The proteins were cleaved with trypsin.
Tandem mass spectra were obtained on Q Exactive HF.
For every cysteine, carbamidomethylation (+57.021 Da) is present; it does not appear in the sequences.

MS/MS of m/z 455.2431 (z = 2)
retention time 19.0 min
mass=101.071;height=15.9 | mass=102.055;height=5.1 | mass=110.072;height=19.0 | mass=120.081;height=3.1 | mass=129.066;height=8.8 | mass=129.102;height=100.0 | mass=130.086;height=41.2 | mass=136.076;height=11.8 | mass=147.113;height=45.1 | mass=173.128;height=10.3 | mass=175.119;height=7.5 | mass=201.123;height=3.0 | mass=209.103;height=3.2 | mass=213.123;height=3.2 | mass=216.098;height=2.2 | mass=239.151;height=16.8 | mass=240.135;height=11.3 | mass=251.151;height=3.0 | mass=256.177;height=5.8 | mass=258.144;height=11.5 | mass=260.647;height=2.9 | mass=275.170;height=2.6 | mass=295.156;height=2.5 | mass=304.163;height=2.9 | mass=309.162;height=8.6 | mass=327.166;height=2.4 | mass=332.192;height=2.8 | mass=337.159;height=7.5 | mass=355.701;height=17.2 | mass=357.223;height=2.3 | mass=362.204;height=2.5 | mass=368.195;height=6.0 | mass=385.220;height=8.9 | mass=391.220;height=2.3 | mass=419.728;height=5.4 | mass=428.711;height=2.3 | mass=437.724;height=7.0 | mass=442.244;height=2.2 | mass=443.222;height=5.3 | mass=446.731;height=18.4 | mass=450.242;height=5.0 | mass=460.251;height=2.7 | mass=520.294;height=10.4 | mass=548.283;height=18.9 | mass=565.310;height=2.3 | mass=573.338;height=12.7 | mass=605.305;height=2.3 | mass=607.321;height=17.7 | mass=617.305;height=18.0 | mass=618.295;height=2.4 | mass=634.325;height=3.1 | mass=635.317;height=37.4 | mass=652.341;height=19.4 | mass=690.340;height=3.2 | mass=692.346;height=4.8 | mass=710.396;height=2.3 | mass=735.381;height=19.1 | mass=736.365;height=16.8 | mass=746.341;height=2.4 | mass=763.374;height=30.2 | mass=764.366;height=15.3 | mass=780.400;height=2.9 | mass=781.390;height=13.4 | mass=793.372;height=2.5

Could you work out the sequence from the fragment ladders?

Since the precursor at m/z 455.2431 has charge 2+, its neutral mass is 908.472 Da.

With water plus a proton (19.018) as the starting point, the y ladder from the C-terminus reads:
y1 147.113: +128.095 = K
y2 275.170: +128.057 = Q
y3 362.204: +87.034 = S
Step from the final y ion to the whole peptide (MH+): 547.27 = an unread stretch

Starting from a proton (1.007), the b series reads from the N-terminus:
b2 256.177: +255.170 = perhaps R + V (order unknown)
b3 385.220: +129.043 = E
b4 548.283: +163.063 = Y
b5 635.317: +87.034 = S
b6 763.374: +128.057 = Q
Whole peptide (MH+, less water) minus the last b ion: 128.09 = K

These steps get as far as {255.170}EYSQK, leaving the gaps open.

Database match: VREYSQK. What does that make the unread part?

255.170: VR, 255.170 by calculation
Total: 908.472 Da calculated, 908.472 Da from the precursor.

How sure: near certain, 98%
Marked peaks: 147.113 is y1 +K | 275.170 is y2 +Q | 362.204 is y3 +S | 256.177 is b2 +VR | 385.220 is b3 +E | 548.283 is b4 +Y | 635.317 is b5 +S | 763.374 is b6 +Q | 129.102 is y1-H2O | 130.086 is y1-NH3 | 258.144 is y2-NH3 | 239.151 is b2-NH3 | 368.195 is b3-NH3 | 617.305 is b5-H2O | 618.295 is b5-NH3 | 746.341 is b6-NH3 | 357.223 is a3 | 607.321 is a5 | 735.381 is a6 | 446.731 is p-NH3^2 | 216.098 is internal SQ | 101.071 is immonium Q | 102.055 is immonium E | 136.076 is immonium Y